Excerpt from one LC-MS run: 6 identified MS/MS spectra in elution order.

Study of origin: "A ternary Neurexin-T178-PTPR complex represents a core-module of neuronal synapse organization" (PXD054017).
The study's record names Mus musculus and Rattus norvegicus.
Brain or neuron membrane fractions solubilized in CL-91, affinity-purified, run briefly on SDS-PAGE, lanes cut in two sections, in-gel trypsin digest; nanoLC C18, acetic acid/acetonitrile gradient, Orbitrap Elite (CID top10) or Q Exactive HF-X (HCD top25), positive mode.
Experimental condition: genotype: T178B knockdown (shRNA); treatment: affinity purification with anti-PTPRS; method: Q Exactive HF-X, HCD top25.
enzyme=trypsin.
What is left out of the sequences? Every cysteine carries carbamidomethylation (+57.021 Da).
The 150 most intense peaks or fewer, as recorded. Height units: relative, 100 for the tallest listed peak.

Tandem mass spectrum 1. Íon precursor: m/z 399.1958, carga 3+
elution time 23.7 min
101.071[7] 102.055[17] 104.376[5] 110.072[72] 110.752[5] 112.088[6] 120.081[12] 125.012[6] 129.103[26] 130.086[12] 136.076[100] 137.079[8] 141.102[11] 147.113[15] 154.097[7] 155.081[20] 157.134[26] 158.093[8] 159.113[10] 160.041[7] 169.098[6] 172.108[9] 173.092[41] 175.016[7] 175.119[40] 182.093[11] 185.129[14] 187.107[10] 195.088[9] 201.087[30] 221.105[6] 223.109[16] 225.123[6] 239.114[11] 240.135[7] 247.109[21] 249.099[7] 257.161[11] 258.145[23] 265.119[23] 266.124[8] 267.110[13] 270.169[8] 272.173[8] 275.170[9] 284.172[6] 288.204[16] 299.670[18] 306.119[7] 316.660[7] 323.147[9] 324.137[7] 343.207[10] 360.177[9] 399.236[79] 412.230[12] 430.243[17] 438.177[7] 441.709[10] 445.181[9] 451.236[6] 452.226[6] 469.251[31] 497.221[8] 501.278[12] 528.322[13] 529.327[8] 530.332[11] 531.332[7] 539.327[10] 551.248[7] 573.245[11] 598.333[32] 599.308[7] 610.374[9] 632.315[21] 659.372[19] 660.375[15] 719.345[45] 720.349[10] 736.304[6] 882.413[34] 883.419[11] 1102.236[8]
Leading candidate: IAEYSYGHQK [confident, 99%]
Mods: none; Mass error: -1.1 ppm; Precursor neutral mass: 1194.566 Da
Peaks accounted for: immonium Q 101.071, immonium E 102.055, immonium H 110.072, y1-H2O 129.103, y1-NH3 130.086, immonium Y 136.076, immonium Y iso1 137.079, y1 147.113, a2 157.134, b2 185.129, y2-H2O 257.161, y2-NH3 258.145, y2 275.170, y5++ 316.660, int GHQ 323.147, y6++ 360.177, y3 412.230, y7++ 441.709, int SYGH 445.181, y4-NH3 452.226, y4 469.251, y8-H2O++ 497.221, y5 632.315, y6 719.345, y6 iso1 720.349, y7 882.413, y7 iso1 883.419

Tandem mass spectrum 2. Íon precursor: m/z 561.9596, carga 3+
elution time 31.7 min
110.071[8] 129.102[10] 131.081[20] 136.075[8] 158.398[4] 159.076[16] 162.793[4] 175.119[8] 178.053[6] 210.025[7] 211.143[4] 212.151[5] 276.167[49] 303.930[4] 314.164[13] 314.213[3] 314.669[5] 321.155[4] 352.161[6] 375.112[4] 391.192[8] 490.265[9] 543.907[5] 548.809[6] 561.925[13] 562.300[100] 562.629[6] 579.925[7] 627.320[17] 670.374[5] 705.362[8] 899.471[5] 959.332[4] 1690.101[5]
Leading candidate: SAADKDKDLLHVDTR [confident, 99%]
Mods: none; Mass error: -1.1 ppm; Precursor neutral mass: 1682.857 Da
Peaks accounted for: immonium H 110.071, a2 131.081, b2 159.076, y1 175.119, y2 276.167, y5++ 314.164, y5++ iso1 314.669, int HVD 352.161, y3 391.192, y4 490.265, y9++ 548.809, y5 627.320, y11++ 670.374

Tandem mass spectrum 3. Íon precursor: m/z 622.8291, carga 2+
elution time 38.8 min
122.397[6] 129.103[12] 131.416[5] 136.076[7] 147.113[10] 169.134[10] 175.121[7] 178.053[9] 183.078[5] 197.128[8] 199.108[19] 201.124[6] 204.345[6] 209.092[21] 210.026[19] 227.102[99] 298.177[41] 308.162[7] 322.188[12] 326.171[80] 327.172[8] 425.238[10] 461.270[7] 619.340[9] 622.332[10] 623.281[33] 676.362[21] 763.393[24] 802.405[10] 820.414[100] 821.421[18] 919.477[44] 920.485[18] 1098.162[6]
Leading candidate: EPVVAPTFEAGK [fairly confident, 90%]
Mods: none; Mass error: -1.0 ppm; Precursor neutral mass: 1243.644 Da
Peaks accounted for: y1-H2O 129.103, y1 147.113, int PV-CO 169.134, int PV 197.128, a2 199.108, b2-H2O 209.092, b2 227.102, a3 298.177, b3-H2O 308.162, b3 326.171, b3 iso1 327.172, b4 425.238, b7-H2O 676.362, y8-H2O 802.405, y8 820.414, y8 iso1 821.421, y9 919.477, y9 iso1 920.485

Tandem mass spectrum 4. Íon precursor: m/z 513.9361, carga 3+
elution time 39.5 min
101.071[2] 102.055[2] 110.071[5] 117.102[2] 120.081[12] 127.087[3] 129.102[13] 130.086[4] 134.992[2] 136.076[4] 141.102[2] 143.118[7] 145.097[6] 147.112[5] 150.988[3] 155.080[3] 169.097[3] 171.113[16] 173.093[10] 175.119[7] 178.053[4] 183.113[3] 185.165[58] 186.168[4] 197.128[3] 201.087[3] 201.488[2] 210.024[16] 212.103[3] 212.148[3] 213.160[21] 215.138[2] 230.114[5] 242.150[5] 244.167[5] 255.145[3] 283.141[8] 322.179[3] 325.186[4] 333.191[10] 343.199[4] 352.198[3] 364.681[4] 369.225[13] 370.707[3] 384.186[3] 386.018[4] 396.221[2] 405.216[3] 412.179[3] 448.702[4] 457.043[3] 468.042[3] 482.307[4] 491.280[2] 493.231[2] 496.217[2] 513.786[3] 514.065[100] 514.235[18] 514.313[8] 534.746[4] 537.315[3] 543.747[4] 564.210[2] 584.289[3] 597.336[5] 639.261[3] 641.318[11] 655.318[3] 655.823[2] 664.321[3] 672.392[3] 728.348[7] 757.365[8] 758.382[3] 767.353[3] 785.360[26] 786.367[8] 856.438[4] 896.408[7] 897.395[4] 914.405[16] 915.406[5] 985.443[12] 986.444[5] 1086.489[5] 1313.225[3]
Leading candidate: LVLGATAEGSGGGHWK [confident, 99%]
Mods: none; Mass error: +1.5 ppm; Precursor neutral mass: 1538.786 Da
Peaks accounted for: immonium E 102.055, immonium H 110.071, y1-H2O 129.102, y1-NH3 130.086, int LG-CO 143.118, int AT-CO 145.097, y1 147.112, int AT-H2O 155.080, int LG 171.113, int AT 173.093, a2 185.165, a2 iso1 186.168, int AE 201.087, int GAT-H2O 212.103, b2 213.160, int GAT 230.114, int LGA 242.150, y2 333.191, int LGAT 343.199, y7++ 364.681, y8-H2O++ 384.186, y9-H2O++ 448.702, y10++ 493.231, y11-H2O++ 534.746, y11++ 543.747, y5 584.289, y6 641.318, y14-H2O++ 655.318, y14-H2O++ iso1 655.823, y14++ 664.321, y7 728.348, y8-H2O 767.353, y8 785.360, y8 iso1 786.367, y9-H2O 896.408, y9-NH3 897.395, y9 914.405, y9 iso1 915.406, y10 985.443, y10 iso1 986.444, y11 1086.489

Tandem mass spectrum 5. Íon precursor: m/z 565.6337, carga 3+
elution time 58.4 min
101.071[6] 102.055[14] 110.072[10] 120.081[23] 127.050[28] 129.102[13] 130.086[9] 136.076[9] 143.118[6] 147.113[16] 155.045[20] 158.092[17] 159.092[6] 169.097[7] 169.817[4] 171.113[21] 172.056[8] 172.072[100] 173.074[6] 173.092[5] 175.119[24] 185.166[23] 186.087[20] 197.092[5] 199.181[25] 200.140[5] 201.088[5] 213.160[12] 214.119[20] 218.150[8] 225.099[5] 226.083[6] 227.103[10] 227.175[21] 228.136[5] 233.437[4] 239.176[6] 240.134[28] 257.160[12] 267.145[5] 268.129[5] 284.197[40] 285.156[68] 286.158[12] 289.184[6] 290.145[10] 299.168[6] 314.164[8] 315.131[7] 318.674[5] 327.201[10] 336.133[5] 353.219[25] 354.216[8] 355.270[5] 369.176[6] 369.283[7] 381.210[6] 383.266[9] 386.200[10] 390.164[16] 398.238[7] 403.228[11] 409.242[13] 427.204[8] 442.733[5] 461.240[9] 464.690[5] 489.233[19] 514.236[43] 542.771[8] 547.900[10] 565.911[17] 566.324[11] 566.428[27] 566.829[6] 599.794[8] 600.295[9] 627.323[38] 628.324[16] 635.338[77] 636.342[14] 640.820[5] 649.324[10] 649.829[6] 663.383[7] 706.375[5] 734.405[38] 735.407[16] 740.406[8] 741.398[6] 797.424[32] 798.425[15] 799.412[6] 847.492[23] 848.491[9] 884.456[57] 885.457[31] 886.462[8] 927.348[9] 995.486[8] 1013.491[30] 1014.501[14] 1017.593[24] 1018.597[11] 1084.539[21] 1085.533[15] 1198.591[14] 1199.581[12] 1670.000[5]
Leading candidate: GNLLVNAESGLLSHDR [confident, 99%]
Mods: none; Mass error: +2.7 ppm; Precursor neutral mass: 1693.879 Da
Peaks accounted for: immonium E 102.055, immonium H 110.072, b2-NH3 155.045, y1-NH3 158.092, b2 172.072, b2 iso1 173.074, int AE-CO 173.092, y1 175.119, int LV-CO 185.166, int NA 186.087, int LL-CO 199.181, int NL-CO 200.140, int AE 201.088, int LV 213.160, int VN 214.119, int SH 225.099, int LL 227.175, int NL 228.136, a3 257.160, b3-H2O 267.145, b3-NH3 268.129, b3 285.156, b3 iso1 286.158, y2 290.145, y5++ 314.164, int NAE 315.131, int LVN 327.201, b4-NH3 381.210, b4 398.238, y3 427.204, y8++ 442.733, y4 514.236, y10++ 542.771, y11++ 599.794, y11++ iso1 600.295, y5 627.323, y5 iso1 628.324, y12-NH3++ 640.820, y12++ 649.324, y12++ iso1 649.829, y6 740.406, y7 797.424, y7 iso1 798.425, y8 884.456, y8 iso1 885.457, y8 iso2 886.462, y9-H2O 995.486, y9 1013.491, y9 iso1 1014.501, y10 1084.539, y10 iso1 1085.533, y11 1198.591
Likely interfering peptide: IGLIVPEYVK, charge 2, m/z 565.85; its peaks: y1 147.113, b2 171.113, b3 284.197, y3 409.242, y5 635.338, y6 734.405, y7 847.492, y9 1017.593

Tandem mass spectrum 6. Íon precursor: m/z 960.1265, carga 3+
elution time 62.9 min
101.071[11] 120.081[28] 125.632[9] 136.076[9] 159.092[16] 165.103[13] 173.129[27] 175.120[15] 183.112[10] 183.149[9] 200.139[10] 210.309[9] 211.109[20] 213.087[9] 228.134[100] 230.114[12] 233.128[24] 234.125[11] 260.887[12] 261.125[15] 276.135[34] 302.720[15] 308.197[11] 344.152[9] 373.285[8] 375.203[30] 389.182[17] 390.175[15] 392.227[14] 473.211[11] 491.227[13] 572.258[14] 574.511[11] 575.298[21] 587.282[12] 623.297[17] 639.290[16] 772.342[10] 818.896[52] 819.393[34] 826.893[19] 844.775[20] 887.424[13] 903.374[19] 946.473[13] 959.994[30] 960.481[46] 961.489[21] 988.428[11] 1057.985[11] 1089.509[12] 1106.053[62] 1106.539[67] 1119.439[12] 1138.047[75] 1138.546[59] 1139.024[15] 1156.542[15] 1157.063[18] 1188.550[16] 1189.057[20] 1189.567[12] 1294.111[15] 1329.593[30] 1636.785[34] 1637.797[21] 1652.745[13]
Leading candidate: INFQTPGM[+15.9949]LSHPPIPITDMAEHMER [confident, 99%]
Mods: oxidation on M8; Mass error: -1.2 ppm; Precursor neutral mass: 2877.358 Da
Peaks accounted for: immonium Q 101.071, immonium F 120.081, y1 175.120, a2 200.139, b2-NH3 211.109, b2 228.134, int QT 230.114, int M[+15.9949]L 261.125, int FQ 276.135, int PPI 308.197, b3 375.203, int NFQ 390.175, int NFQT 491.227, y4 572.258, b5-NH3 587.282, int PGM[+15.9949]LSH 639.290, y6 772.342, y14++ 818.896, y14++ iso1 819.393, y15++ 887.424, y7 903.374, y19++ 1089.509, y20++ 1138.047, y20++ iso1 1138.546, y21++ 1188.550, y21++ iso1 1189.057, y21++ iso2 1189.567, y11 1329.593, y14 1636.785, y14 iso1 1637.797